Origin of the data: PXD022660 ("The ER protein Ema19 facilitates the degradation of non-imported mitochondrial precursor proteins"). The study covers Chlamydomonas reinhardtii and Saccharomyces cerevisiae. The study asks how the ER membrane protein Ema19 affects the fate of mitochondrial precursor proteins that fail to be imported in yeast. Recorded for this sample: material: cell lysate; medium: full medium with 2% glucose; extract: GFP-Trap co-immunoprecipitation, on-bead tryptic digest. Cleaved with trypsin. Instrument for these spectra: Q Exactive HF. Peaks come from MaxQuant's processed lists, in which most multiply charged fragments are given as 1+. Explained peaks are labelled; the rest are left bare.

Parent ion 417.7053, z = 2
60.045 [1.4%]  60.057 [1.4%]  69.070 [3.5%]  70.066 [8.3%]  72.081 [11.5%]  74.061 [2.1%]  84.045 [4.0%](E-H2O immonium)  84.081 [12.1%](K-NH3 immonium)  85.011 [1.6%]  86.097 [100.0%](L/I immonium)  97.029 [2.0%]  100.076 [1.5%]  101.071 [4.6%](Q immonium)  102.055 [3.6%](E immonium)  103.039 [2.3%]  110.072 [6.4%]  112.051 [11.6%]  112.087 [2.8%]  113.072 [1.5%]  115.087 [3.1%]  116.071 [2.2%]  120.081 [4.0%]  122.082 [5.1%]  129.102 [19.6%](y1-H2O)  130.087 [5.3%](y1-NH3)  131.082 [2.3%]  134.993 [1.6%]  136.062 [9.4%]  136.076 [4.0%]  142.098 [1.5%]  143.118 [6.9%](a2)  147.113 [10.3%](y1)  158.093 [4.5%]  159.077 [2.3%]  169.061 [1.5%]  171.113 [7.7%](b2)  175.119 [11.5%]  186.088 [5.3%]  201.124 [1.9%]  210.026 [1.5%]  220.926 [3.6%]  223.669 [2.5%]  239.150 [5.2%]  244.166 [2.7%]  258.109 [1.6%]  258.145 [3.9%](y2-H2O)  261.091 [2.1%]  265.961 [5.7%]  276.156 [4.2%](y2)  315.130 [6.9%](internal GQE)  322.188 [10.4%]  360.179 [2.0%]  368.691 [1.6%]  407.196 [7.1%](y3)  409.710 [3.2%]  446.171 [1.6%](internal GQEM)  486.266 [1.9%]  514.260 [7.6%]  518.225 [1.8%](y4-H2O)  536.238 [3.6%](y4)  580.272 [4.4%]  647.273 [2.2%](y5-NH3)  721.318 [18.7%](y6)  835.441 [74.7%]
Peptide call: IGQEMEK (99%)
Mods: none | Cleavages seen: 6 of 6 | Protein match: Eukaryotic translation initiation factor 3 subunit B (PRT1, P06103) | Observed mass: 833.396 Da